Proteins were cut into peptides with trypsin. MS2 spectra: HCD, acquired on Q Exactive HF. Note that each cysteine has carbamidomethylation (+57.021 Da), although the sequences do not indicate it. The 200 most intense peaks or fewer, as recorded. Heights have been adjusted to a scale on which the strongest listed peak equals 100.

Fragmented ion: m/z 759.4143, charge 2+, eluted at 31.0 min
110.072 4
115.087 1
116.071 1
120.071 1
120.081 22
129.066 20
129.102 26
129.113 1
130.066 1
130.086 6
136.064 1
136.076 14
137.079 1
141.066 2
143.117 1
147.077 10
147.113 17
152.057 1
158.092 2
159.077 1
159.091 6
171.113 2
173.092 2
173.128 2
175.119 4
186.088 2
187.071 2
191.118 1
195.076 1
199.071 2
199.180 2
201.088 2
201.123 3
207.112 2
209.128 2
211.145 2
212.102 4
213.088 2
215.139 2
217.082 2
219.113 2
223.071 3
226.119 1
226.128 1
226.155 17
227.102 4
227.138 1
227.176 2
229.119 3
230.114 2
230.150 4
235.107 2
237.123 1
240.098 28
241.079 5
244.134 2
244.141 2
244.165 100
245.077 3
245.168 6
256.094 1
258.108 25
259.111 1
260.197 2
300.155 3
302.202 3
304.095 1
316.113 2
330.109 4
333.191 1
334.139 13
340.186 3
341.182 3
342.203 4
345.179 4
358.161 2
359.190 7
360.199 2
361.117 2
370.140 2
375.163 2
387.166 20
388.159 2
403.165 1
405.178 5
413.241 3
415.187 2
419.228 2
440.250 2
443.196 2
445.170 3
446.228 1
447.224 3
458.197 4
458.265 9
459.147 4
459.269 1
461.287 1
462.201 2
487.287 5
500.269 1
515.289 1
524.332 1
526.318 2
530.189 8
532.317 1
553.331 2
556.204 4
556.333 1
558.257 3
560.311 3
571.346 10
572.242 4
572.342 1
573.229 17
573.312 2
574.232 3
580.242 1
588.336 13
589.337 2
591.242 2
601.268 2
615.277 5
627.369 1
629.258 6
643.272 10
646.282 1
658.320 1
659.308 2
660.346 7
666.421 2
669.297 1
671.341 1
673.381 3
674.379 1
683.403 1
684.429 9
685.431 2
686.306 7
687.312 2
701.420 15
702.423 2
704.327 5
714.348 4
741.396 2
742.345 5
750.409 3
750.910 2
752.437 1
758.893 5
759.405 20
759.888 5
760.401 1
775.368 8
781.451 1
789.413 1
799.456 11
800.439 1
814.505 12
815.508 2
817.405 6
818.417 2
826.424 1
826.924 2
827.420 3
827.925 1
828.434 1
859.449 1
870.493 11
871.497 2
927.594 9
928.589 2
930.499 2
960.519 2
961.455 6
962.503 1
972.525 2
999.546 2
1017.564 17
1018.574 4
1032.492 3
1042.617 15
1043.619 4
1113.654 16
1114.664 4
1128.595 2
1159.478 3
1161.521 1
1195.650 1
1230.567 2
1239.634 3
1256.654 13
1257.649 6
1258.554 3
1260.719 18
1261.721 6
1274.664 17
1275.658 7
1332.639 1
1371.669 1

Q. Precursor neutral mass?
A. Neutral mass: 1516.814 Da; formula: (m/z − 1.00728) × 2.

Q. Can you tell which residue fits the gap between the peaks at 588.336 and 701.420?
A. The interval measures 113.084 and matches leucine or isoleucine (L/I), residue mass 113.084.

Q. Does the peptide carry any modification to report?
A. Nope.

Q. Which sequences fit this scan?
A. EQFADLLLTKDPK (prob. 99%)

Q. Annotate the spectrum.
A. y2 at 244.17 | b2-H2O at 240.10 | y1-H2O at 129.10 | b2 at 258.11 | immonium F at 120.08 | b3-H2O at 387.17 | y11 at 1260.72 | y1 at 147.11 | b11 at 1274.66 | y2-H2O at 226.16 | b5-H2O at 573.23 | y10 at 1113.65 | y6 at 701.42 | y9 at 1042.62 | int(FAD) at 334.14 | y5 at 588.34 | b11-H2O at 1256.65 | y7 at 814.51 | y8 at 927.59 | int(LTKD) at 458.27 | y3 at 359.19 | b11 M+1 at 1275.66 | y1-NH3 at 130.09 | y11 M+1 at 1261.72 | b11-H2O M+1 at 1257.65 | b7 at 817.41 | y2 M+1 at 245.17 | b2-NH3 at 241.08 | b3 at 405.18 | y4 at 487.29 | b6 at 704.33 | y10 M+1 at 1114.66 | y9 M+1 at 1043.62 | int(TKD) at 345.18 | int(TK) at 230.15 | int(DLL) at 342.20 | y3-H2O at 341.18 | int(ADLL) at 413.24 | int(FADL) at 447.22 | precursor-H2O^2 at 750.41 | int(DL-CO) at 201.12 | int(DL) at 229.12 | int(ADL) at 300.16 | b5-H2O M+1 at 574.23 | int(LL-CO) at 199.18 | int(LL) at 227.18 | b5 at 591.24 | y7 M+1 at 815.51 | a2 at 230.11 | int(FA) at 219.11 | int(QFAD) at 462.20 | y6 M+1 at 702.42 | int(DP) at 213.09 | y5 M+1 at 589.34 | b8 at 930.50 | precursor-H2O^2 M+1 at 750.91 | int(LT) at 215.14 | int(AD) at 187.07 | int(FA-CO) at 191.12 | y2-NH3 at 227.14 | int(LTKD) M+1 at 459.27 | int(AD-CO) at 159.08 | a7 at 789.41 | y6-H2O at 683.40 | b2 M+1 at 259.11

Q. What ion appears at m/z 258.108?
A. The signal at m/z 258.108 is annotated b2: the first 2 residues (EQ), charge 1+.